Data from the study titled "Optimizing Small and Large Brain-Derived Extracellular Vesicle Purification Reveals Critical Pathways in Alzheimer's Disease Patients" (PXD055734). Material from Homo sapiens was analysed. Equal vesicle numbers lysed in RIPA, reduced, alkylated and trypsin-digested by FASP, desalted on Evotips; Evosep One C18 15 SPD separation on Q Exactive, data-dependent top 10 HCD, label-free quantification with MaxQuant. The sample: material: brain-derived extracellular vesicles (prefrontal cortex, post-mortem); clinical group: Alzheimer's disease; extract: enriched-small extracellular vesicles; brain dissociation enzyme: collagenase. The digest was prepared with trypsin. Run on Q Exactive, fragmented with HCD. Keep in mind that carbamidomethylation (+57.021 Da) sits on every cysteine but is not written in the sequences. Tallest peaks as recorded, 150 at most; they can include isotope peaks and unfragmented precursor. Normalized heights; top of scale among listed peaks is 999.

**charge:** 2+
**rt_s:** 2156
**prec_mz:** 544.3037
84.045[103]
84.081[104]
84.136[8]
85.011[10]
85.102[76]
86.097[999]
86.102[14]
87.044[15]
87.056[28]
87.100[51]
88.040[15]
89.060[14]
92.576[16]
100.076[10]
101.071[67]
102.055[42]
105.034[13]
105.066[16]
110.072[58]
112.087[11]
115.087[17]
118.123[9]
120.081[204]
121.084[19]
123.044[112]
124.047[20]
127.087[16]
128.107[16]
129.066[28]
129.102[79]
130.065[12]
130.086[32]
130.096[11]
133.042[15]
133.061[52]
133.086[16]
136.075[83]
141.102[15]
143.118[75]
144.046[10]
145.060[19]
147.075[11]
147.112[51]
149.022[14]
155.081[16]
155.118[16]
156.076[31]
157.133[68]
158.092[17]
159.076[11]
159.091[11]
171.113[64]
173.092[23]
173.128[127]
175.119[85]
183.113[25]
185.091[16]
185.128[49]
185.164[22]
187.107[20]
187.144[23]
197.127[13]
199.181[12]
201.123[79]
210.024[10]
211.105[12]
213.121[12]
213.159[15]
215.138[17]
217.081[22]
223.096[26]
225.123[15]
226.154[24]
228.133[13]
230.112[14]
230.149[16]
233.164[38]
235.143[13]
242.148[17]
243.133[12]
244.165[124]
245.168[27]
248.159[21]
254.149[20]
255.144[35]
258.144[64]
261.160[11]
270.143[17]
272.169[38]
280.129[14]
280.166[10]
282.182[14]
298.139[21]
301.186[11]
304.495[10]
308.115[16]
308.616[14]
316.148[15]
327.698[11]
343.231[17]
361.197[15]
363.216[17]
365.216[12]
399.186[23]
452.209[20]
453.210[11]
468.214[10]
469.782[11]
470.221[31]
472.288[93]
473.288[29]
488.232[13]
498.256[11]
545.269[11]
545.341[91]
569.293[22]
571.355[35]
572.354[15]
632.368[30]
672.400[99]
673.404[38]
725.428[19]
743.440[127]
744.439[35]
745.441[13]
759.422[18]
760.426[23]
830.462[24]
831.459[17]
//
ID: SGIASEVTVPK (probable)
Modifications: none
Calculated mass: 1086.5921 Da
Explained intensity: 36%
Cleavages seen: 6 of 10
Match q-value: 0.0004
From protein: Tenascin-R (TNR, Q92752)
Organism: Homo sapiens
Labelled peaks: Imm-L/I = 86.097; y2 = 244.165; Imm-K-NH3 = 84.081; Imm-E-H2O = 84.045; y1-H2O = 129.102; b3 = 258.144; y1 = 147.112; Imm-E = 102.055; y1-NH3 = 130.086; y2 M+1 = 245.168; y8 = 830.462; y2-H2O = 226.154; internal SEV-H2O = 298.139; b2 = 145.060; y7 = 759.422; y8 M+1 = 831.459; internal GIA = 242.148; y3 = 343.231; a3 = 230.149; internal SEV = 316.148